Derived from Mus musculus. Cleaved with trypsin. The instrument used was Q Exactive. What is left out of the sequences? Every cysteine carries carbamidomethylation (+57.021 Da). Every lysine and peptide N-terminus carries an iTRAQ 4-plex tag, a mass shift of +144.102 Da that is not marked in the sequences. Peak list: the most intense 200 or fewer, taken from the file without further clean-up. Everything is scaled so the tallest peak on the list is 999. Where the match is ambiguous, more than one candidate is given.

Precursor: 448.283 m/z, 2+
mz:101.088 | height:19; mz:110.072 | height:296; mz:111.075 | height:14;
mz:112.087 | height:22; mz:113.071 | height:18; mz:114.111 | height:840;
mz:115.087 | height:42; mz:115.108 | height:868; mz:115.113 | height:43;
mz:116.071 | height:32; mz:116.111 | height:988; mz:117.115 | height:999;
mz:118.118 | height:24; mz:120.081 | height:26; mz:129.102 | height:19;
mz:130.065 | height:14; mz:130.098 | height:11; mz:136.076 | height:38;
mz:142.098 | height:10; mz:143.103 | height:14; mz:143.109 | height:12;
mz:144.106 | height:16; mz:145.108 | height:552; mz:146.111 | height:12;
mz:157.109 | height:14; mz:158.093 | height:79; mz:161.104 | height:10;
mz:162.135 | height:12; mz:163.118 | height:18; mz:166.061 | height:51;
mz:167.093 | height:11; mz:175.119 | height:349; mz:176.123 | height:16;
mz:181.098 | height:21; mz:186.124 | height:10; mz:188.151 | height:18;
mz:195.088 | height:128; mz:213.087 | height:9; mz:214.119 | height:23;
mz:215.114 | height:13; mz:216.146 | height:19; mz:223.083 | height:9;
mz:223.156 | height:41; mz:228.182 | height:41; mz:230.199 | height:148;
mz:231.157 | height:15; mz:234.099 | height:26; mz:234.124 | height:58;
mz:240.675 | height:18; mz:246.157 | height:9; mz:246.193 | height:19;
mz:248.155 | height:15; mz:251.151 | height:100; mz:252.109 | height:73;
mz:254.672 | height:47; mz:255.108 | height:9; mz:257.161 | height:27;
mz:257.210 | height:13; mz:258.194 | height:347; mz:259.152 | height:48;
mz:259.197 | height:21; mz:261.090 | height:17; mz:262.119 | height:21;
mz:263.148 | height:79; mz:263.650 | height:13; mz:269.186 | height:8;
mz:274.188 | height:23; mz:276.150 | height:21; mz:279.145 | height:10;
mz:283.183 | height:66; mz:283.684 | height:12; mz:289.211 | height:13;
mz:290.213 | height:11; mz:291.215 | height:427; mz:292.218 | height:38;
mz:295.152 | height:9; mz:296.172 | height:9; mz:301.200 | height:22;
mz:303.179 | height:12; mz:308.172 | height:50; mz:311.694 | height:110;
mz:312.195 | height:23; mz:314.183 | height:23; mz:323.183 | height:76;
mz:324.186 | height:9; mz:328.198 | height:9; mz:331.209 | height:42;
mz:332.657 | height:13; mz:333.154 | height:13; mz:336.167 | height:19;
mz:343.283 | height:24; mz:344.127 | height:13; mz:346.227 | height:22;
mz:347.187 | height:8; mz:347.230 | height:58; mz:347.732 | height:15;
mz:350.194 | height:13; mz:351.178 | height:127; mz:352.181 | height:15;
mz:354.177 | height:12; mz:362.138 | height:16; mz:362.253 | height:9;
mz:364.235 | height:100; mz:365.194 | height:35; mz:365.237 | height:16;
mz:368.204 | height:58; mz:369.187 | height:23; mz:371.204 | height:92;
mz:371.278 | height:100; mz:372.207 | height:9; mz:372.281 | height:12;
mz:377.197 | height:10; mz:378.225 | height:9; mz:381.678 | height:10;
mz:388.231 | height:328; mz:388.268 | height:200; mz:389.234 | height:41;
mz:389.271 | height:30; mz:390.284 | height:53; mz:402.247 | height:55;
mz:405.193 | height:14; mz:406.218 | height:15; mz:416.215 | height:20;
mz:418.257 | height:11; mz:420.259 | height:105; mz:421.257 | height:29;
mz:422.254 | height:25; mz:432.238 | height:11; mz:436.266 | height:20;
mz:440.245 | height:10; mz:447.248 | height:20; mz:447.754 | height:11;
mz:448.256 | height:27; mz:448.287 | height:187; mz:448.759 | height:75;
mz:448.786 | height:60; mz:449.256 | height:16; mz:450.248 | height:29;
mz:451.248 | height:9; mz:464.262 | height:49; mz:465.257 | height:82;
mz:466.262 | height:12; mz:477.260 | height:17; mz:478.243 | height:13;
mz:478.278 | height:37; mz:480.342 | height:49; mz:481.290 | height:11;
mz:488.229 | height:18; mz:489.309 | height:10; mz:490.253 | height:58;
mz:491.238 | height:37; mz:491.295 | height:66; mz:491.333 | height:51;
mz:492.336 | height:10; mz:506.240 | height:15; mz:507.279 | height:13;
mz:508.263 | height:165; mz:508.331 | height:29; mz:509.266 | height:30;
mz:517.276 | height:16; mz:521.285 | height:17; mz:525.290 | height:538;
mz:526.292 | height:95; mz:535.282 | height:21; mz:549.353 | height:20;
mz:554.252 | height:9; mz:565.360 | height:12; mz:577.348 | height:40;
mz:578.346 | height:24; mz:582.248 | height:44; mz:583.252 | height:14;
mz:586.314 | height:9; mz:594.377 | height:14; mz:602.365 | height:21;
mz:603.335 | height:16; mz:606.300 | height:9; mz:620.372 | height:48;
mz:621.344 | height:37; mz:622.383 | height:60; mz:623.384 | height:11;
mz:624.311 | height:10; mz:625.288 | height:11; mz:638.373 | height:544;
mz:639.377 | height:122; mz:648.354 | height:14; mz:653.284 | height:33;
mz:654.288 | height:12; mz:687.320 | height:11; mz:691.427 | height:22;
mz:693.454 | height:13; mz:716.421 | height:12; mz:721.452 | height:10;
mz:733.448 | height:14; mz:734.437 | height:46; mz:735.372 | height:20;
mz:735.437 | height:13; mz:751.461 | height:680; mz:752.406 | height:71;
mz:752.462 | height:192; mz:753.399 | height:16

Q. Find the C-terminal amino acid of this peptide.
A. R = arginine.

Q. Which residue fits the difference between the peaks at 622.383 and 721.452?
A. The distance between the peaks is 99.069, which fits the residue mass of valine (V), 99.068.

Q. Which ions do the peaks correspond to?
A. 175.12 y1 | 274.19 y2 | 331.21 y3 | 388.23 y4 | 525.29 y5 | 263.15 y5++ | 638.37 y6 | 258.19 b1 | 371.28 b2 | 565.36 b4 | 283.18 b4++ | 622.38 b5 | 311.69 b5++ | 721.45 b6 | 157.11 y1-H2O | 158.09 y1-NH3 | 257.16 y2-NH3 | 314.18 y3-NH3 | 371.20 y4-NH3 | 508.26 y5-NH3 | 621.34 y6-NH3 | 230.20 a1 | 343.28 a2 | 480.34 a3 | 693.45 a6 | 448.29 prec++ | 167.09 internal-HG-CO | 195.09 internal-HG | 214.12 internal-GGV | 223.16 internal-IH-CO | 251.15 internal-IH | 252.11 internal-HGG | 308.17 internal-IHG | 351.18 internal-HGGV | 365.19 internal-IHGG | 110.07 Imm-H | 112.09 Imm-R-NH3 | 145.11 intact tag | 114.11 reporter ion | 115.11 reporter ion | 115.11 reporter ion | 116.11 reporter ion | 117.12 reporter ion | 111.08 Imm-H M+1 | 118.12 reporter ion M+1 | 146.11 intact tag M+1 | 176.12 y1 M+1 | 259.20 b1 M+1 | 263.65 y5++ M+1 | 283.68 b4++ M+1 | 312.20 b5++ M+1 | 352.18 internal-HGGV M+1 | 372.21 y4-NH3 M+1 | 372.28 b2 M+1 | 389.23 y4 M+1 | 448.79 prec++ M+1 | 509.27 y5-NH3 M+1 | 526.29 y5 M+1 | 623.38 b5 M+1 | 639.38 y6 M+1

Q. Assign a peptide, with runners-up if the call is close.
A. LIHGGVR
Assignment confidence: 0.99

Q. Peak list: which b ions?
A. b1, b2, b4, b5 and b6.

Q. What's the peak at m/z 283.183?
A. m/z: 283.183 | Ion: b4++ | Description: the first 4 residues (LIHG), charge 2+